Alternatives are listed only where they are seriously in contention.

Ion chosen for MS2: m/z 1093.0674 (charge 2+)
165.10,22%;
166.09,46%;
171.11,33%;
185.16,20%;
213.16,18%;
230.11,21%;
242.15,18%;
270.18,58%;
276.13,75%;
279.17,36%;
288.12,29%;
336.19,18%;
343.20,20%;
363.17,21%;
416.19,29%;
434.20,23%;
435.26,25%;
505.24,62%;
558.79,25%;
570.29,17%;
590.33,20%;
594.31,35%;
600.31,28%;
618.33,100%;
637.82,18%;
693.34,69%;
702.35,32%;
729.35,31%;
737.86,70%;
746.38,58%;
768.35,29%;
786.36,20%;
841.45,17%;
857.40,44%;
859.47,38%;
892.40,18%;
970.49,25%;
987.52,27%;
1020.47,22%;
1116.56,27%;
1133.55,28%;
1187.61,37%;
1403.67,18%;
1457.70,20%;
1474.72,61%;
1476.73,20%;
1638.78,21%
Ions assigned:
166.09 → y1
279.17 → y2
336.19 → y3
435.26 → y4
276.13 → b2
363.17 → b3
434.20 → b4
505.24 → b5
618.33 → b6
746.38 → b8
859.47 → b9
987.52 → b10
1116.56 → b11
1187.61 → b12
1403.67 → b14
1474.72 → b15
416.19 → b4-18
600.31 → b6-18
729.35 → b8-17
841.45 → b9-18
1457.70 → b15-17
590.33 → a6
171.11 → internal IG
185.16 → internal LV-28
213.16 → internal LV
230.11 → internal SAA
242.15 → internal LQ
270.18 → internal LVG
288.12 → internal EAS
343.20 → internal SAAI
Ranking:
1. FQSAAIGALQEASEAYLVGLF, probability 0.99
Modifications: none; Chemical formula: C101H153N23O31; Mass error: +4.6 ppm; Share of listed intensity explained: 67%; Cleavages seen: 16 of 20; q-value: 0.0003; Neutral mass: 2184.120 Da; Termini: one end was not made by the enzyme; Residues whose order the peaks leave open: F1-Q2, G7-A8, S13-E14, Y16-L17

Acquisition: The sample is from Mus musculus. Recorded for this sample: material: brain. Protein cleavage by trypsin. Instrument | Q Exactive.